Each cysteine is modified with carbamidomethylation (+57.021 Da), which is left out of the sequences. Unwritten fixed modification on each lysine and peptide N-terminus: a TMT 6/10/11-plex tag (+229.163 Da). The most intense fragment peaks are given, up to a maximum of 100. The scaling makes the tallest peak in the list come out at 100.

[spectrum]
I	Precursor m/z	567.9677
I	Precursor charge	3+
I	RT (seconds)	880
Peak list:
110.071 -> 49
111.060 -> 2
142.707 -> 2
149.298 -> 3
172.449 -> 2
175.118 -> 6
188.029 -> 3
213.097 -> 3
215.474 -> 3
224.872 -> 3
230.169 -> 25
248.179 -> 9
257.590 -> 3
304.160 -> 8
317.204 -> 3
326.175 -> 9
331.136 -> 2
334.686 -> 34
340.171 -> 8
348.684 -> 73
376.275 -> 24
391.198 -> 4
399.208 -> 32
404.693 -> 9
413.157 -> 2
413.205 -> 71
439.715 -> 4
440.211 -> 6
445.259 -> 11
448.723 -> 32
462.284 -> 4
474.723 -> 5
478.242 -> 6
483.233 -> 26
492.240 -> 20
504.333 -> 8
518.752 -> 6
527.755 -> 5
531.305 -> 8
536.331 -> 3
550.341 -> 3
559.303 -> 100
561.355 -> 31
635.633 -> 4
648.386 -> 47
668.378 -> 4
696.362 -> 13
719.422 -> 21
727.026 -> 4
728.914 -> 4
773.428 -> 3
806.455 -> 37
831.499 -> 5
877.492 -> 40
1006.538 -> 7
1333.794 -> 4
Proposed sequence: SGANHEASASGQK
Estimated confidence: firm
PTMs: only the fixed ones; Theoretical neutral mass: 1700.8848 Da; Bond coverage: 11 of 12; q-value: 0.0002; Source protein: Zinc transporter ZIP1 (Slc39a1, Q9QZ03); Protein positions: 55-67; Organism: Mus musculus; Measured neutral mass: 1700.881 Da; Order taken from the database: G2-A3
Labelled peaks: 559.303 b4; 348.684 b5²⁺; 413.205 b6²⁺; 110.071 immonium H; 648.386 y4; 877.492 y7; 806.455 y6; 448.723 b7²⁺; 561.355 y3; 483.233 b8-H2O²⁺; 230.169 intact tag; 376.275 y1; 719.422 y5; 492.240 b8²⁺; 696.362 b5; 445.259 b3; 404.693 b6-NH3²⁺; 340.171 b5-NH3²⁺; 531.305 a4; 504.333 y2; 1006.538 y8; 518.752 b9-H2O²⁺; 440.211 b7-NH3²⁺; 527.755 b9²⁺; 439.715 b7-H2O²⁺; 317.204 b1

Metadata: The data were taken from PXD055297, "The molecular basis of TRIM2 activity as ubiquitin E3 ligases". Organisms in this study: Homo sapiens and Mus musculus. Proteolysis was carried out with trypsin. Ion dissociation was performed by HCD.